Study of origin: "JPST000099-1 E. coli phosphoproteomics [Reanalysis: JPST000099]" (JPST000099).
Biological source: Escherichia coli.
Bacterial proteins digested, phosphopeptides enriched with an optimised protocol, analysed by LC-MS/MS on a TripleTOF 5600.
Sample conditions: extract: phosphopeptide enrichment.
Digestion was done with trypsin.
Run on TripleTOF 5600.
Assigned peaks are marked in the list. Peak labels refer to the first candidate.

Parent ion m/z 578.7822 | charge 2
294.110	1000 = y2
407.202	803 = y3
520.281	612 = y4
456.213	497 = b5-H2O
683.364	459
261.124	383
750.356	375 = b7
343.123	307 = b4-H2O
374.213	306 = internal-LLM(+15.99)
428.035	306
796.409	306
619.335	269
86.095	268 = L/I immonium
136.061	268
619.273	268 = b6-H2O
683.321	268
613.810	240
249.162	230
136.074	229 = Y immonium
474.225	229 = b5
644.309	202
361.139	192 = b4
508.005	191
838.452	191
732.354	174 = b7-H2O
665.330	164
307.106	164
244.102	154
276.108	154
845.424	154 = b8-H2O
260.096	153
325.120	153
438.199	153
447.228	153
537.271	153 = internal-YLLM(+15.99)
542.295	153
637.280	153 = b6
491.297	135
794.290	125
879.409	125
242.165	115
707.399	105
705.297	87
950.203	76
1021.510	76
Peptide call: GDSTIYLLM(+15.99)Q
Reliability: high
Also possible: none found
Modified residues: oxidation on M9; Chemical formula: C50H81N11O18S; Mass error: +1.4 ppm; Matched intensity: 51%; Bonds covered: 5 of 9; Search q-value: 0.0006; Organism: Escherichia coli